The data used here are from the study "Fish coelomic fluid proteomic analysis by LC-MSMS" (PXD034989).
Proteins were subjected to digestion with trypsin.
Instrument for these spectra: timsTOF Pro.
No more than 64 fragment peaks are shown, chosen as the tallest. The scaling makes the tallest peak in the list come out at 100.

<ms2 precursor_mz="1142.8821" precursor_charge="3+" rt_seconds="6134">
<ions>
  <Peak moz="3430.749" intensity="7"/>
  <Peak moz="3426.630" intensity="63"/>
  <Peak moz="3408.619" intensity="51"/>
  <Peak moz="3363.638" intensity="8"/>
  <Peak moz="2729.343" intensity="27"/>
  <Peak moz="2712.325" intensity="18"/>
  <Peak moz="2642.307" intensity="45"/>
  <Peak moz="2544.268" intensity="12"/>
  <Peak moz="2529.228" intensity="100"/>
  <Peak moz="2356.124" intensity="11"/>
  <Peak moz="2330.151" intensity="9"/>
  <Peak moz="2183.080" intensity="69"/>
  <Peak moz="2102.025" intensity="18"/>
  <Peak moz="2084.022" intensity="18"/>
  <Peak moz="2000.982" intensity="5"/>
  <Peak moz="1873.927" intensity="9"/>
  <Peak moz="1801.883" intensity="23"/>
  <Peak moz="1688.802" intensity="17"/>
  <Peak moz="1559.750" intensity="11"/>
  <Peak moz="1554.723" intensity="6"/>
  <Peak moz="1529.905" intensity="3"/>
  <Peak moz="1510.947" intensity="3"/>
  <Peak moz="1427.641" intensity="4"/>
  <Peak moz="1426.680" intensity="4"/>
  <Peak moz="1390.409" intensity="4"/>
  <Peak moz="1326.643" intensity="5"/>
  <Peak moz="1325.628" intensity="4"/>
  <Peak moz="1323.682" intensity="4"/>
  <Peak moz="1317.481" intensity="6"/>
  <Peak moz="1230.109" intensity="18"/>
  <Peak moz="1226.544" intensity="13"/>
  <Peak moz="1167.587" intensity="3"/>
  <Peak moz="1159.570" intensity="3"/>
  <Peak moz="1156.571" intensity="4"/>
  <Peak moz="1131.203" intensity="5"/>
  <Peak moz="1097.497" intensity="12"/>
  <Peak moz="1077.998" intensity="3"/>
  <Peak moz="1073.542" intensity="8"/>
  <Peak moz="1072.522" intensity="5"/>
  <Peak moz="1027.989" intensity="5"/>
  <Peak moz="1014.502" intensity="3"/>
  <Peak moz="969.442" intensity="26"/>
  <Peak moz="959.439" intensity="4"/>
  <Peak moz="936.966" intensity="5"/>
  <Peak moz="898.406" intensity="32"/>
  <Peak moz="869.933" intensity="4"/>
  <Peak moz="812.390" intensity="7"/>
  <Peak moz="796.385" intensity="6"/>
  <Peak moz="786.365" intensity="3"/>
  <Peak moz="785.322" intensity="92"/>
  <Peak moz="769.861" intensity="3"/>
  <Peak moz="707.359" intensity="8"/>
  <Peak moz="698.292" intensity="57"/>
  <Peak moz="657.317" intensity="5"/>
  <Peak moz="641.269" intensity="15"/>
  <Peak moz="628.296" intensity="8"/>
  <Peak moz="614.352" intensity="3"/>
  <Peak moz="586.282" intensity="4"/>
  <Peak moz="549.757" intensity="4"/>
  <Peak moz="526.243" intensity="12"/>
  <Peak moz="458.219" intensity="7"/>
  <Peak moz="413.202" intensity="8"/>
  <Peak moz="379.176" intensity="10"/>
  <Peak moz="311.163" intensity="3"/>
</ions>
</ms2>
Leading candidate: VPDTPANTYISITGEEIAQTVEQAISGDFM[Oxidation]GR
Confidence: probable
Formula: C147H232N38O54S; Monoisotopic mass: 3425.6297 Da; Precursor error: -1.5 ppm; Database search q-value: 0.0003; Measured neutral mass: 3425.624 Da; Residues whose order the peaks leave open: V1-T4, P5-T8, T13-E15, M30-R32
Fragment annotation: 379.176 (y3) | 413.202 (b4) | 526.243 (y4) | 641.269 (y5) | 698.292 (y6) | 785.322 (y7) | 796.385 (b8) | 869.933 (y16²⁺) | 898.406 (y8) | 959.439 (b9) | 969.442 (y9) | 1072.522 (b10) | 1077.998 (y20²⁺) | 1097.497 (y10) | 1159.570 (b11) | 1226.544 (y11) | 1325.628 (y12) | 1326.643 (y12+i) | 1426.680 (y13) | 1554.723 (y14) | 1559.750 (b15) | 1688.802 (b16) | 1801.883 (b17) | 2000.982 (b19) | 2084.022 (b20-H2O) | 2102.025 (b20) | 2183.080 (b21-H2O) | 2330.151 (b22) | 2529.228 (b24) | 2642.307 (b25) | 2712.325 (b26-NH3) | 2729.343 (b26) | 3426.630 (precursor)